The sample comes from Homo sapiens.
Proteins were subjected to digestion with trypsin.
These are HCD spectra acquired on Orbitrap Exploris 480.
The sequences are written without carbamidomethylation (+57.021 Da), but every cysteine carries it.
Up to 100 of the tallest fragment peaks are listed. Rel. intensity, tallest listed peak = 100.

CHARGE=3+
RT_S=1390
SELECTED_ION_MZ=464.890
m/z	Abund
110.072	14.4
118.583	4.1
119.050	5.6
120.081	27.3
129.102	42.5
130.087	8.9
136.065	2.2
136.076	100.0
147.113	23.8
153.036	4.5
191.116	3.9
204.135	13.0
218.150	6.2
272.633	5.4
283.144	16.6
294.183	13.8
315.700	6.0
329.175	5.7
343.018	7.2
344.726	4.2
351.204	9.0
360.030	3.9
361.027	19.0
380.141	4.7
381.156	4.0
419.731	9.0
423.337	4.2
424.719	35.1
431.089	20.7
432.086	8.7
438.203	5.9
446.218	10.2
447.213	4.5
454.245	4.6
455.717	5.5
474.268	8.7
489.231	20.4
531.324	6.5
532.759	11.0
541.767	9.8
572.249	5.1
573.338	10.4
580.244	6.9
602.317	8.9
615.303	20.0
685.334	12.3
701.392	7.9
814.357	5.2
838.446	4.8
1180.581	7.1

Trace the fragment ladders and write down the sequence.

For the precursor at m/z 464.890 in charge state 3+, the neutral mass is 1391.648 Da.

y ladder as read from the C-terminus, with water plus a proton (19.018) as the base:
y1 147.113: +128.095 = K
y2 218.150: +71.037 = A
y4 474.268: +256.118 = a mass that would fit Q + Q
y5 573.338: +99.070 = V
y6 701.392: +128.054 = Q
y7 838.446: +137.054 = H
Between the last y ion and the whole peptide (MH+): 554.21 = a stretch that the mass alone does not identify

Result: <554.21>HQV<256.118>AK, incomplete where a mass is shown.

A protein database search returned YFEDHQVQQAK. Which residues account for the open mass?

The gap of 554.21 is YFED, calculated 554.201.
The gap of 256.118 is QQ, calculated 256.117.
Its calculated mass is 1391.647 Da, and the precursor gives 1391.648.

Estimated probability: 99%
Peak annotations: 147.113 -> y1 | 218.150 -> y2 | 474.268 -> y4 | 573.338 -> y5 | 701.392 -> y6 | 351.204 -> y6++ | 838.446 -> y7 | 419.731 -> y7++ | 541.767 -> y9++ | 615.303 -> y10++ | 129.102 -> y1-H2O | 130.087 -> y1-NH3 | 532.759 -> y9-H2O++ | 283.144 -> a2 | 110.072 -> immonium H | 120.081 -> immonium F | 136.076 -> immonium Y